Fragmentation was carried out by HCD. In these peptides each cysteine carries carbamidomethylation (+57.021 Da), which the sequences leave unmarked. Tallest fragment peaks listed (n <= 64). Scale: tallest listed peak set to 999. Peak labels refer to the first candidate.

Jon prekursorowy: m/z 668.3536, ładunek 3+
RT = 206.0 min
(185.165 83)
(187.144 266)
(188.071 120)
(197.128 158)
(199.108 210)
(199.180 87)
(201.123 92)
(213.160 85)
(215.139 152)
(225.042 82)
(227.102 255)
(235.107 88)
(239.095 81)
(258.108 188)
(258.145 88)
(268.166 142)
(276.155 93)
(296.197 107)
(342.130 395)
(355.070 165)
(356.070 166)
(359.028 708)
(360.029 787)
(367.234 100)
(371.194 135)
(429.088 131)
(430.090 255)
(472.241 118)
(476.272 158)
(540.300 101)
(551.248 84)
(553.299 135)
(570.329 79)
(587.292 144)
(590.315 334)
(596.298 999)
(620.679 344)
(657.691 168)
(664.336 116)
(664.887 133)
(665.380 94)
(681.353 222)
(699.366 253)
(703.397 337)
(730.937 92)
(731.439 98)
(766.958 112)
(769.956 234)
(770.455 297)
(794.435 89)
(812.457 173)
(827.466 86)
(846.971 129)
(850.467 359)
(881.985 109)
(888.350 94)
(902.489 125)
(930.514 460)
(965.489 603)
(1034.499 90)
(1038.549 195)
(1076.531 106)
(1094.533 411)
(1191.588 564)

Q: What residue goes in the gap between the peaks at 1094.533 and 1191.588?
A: Here the gap is 97.055, a match for proline (P) with its residue mass of 97.053.

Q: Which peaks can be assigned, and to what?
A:
y(2) +EK: 276.155
y(4) +SL: 476.272
y(5) +N: 590.315
y(6) +L: 703.397
y(7) +F: 850.467
y(8) +D: 965.489
y(9) +E: 1094.533
y(10) +P: 1191.588
y(10) 2+: 596.298
y(12) 2+ +GL: 681.353
b(2) +TL: 215.139
b(4) +QE: 472.241
b(7) +LGG: 699.366
b(8) +L: 812.457
b(10) +PE: 1038.549
y(2)-H2O: 258.145
y(9)-H2O: 1076.531
y(10)-H2O 2+: 587.292
b(2)-H2O: 197.128
b(8)-H2O: 794.435
a(2): 187.144
internal PE-CO: 199.108
internal SL: 201.123
internal PE: 227.102
internal QE: 258.108
internal GLP: 268.166
internal PED: 342.130
internal LQE: 371.194

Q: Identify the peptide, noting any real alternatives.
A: TLQELGGLPEDFLNSLEK
Est. probability: 99%